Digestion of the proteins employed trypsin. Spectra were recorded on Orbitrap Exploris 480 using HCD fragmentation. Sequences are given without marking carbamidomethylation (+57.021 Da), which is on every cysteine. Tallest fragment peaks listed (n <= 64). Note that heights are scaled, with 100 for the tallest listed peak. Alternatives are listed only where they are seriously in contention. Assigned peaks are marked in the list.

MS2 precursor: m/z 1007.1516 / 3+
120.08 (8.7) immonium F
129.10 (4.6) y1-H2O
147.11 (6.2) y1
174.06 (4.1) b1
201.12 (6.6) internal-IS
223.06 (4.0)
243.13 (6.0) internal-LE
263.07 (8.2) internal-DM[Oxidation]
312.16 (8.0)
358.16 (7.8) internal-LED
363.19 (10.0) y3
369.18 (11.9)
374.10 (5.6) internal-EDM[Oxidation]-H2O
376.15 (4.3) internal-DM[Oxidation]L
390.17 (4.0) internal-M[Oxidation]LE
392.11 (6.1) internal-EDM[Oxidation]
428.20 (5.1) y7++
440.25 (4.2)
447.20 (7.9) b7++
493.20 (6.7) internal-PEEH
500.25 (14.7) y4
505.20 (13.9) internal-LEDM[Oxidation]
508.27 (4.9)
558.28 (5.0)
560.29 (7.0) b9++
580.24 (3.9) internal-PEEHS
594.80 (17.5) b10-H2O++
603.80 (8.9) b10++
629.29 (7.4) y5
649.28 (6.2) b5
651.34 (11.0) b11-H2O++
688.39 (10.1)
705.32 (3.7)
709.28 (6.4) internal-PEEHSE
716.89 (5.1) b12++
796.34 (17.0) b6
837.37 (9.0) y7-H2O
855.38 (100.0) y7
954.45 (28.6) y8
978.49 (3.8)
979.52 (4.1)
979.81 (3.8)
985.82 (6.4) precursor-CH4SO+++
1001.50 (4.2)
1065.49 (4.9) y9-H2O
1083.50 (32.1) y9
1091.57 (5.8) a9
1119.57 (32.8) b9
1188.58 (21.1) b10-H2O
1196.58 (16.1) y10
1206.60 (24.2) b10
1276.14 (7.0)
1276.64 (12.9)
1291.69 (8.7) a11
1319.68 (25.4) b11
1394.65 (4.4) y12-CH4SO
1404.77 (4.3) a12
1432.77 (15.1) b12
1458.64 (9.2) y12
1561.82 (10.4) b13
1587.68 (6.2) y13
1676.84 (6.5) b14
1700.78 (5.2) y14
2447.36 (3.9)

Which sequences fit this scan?
[Acetyl]-MDFGRFPIISILEDM[Oxidation]LEVPEEHSEK
Certainty: very high, 99%